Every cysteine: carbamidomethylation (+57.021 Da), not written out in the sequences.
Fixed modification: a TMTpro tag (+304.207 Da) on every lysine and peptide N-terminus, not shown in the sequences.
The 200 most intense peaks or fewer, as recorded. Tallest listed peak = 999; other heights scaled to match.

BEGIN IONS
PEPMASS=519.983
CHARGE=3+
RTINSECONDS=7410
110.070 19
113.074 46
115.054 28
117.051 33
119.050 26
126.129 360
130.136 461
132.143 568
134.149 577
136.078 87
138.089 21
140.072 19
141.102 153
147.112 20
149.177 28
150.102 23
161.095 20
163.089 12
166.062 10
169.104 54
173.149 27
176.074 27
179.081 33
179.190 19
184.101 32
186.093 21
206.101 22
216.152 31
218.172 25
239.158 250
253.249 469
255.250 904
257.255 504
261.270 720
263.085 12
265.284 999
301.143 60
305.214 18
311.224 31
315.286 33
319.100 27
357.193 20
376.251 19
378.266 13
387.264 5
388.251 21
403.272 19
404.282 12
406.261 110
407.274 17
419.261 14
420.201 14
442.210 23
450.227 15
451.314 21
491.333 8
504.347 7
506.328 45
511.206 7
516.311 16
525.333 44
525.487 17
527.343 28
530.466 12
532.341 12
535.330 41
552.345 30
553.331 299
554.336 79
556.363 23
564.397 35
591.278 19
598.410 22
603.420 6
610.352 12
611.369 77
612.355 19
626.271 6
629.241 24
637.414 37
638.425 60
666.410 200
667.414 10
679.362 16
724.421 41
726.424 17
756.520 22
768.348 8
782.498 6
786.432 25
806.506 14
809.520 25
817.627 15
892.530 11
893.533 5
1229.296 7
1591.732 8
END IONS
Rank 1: TFLPALCK
Reliability: good, 85%
Mods: only the fixed ones
Chemical formula: C60[13C]14H122N12[15N]4O17S
Explained intensity: 34%
Cleavages seen: 5 of 7
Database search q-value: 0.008
Measured neutral mass: 1556.927 Da
Stretches of unproven order: P4-A5, L6-C7
Fragment assignments: y1 = 451.314; y3 = 724.421; y5 = 892.530; b1 = 406.261; b2 = 553.331; b3 = 666.410; b2-H2O = 535.330; a1 = 378.266; a2 = 525.333; a3 = 638.425; cleaved tag = 305.214; reporter ion = 126.129; reporter ion = 130.136; reporter ion = 132.143; reporter ion = 134.149; b2 iso1 = 554.336; b3 iso1 = 667.414; y5 iso1 = 893.533

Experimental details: Source species: Cricetulus griseus. The sample: run type: fraction series; strain: CHO-K1 GS; material: cells; extract: tryptic peptides, high pH reversed-phase fraction; fraction: fraction 4. Protein digestion was performed with trypsin. Acquired on timsTOF Pro.